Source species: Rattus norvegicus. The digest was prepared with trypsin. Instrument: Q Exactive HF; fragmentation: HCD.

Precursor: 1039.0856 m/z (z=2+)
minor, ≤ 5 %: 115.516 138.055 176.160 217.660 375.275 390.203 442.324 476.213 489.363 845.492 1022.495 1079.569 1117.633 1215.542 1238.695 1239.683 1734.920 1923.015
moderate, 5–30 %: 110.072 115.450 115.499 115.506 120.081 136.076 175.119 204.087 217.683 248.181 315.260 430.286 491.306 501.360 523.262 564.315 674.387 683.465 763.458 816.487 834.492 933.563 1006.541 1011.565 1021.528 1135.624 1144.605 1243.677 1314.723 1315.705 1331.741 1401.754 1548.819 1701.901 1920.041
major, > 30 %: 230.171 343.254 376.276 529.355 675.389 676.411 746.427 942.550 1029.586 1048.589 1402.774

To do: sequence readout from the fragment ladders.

The precursor at m/z 1039.0856 with charge 2+ has a neutral mass of 2076.157 Da.

Start at 19.018 (water plus a proton) and follow the y series from the C-terminus:
y1 376.276: +357.258 = K(+229.16)
y2 491.306: +115.030 = D
y4 675.389: +184.083 = possibly P + S (order not shown)
y5 746.427: +71.038 = A
y6 845.492: +99.065 = V
y7 942.550: +97.058 = P
y8 1029.586: +87.036 = S
y9 1144.605: +115.019 = D
y10 1243.677: +99.072 = V
y11 1314.723: +71.046 = A
y12 1401.754: +87.031 = S
y13 1548.819: +147.065 = F
y15 1734.920: +186.101 = possibly S + V (order not shown)
Gap from the last y ion to MH+: 342.24 = L/I with the terminal +229.16

The b series is read from the N-terminus and starts from a proton (1.007):
b1 343.254: +342.247 = L/I with the terminal +229.16
b2 430.286: +87.032 = S
b3 529.355: +99.069 = V
b5 763.458: +234.103 = possibly A + Y, or F + S, or H + P (order not shown)
b6 834.492: +71.034 = A
b7 933.563: +99.071 = V
b8 1048.589: +115.026 = D
b9 1135.624: +87.035 = S
b11 1331.741: +196.117 = possibly P + V (order not shown)
b12 1402.774: +71.033 = A
b? 1701.901: +299.127 = a gap that this step does not resolve
Spacing between the final b ion and MH+ minus water: 357.25 = K(+229.16)

Combined: [TMT6plex]-LSVFSAVDSPVA[gap 184.083]DK[TMT6plex]. These steps give only the mass of each gap. Each L may be isoleucine.

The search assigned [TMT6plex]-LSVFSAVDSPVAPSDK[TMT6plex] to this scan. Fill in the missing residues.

PS weighs 184.085, for the gap of 184.083.
Total: 2076.151 Da calculated, 2076.157 Da from the precursor.

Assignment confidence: very high, 99%
Annotation: 120.08 -> imm. F; 230.17 -> intact tag; 315.26 -> a1; 343.25 -> b1; 376.28 -> y1; 430.29 -> b2; 491.31 -> y2; 501.36 -> a3; 529.36 -> b3; 675.39 -> y4; 746.43 -> y5; 763.46 -> b5; 816.49 -> b6-H2O; 834.49 -> b6; 845.49 -> y6; 933.56 -> b7; 942.55 -> y7; 1011.57 -> y8-H2O; 1029.59 -> y8; 1048.59 -> b8; 1135.62 -> b9; 1144.61 -> y9; 1243.68 -> y10; 1314.72 -> y11; 1331.74 -> b11; 1401.75 -> y12; 1402.77 -> b12; 1548.82 -> y13; 1701.90 -> b15; 1734.92 -> y15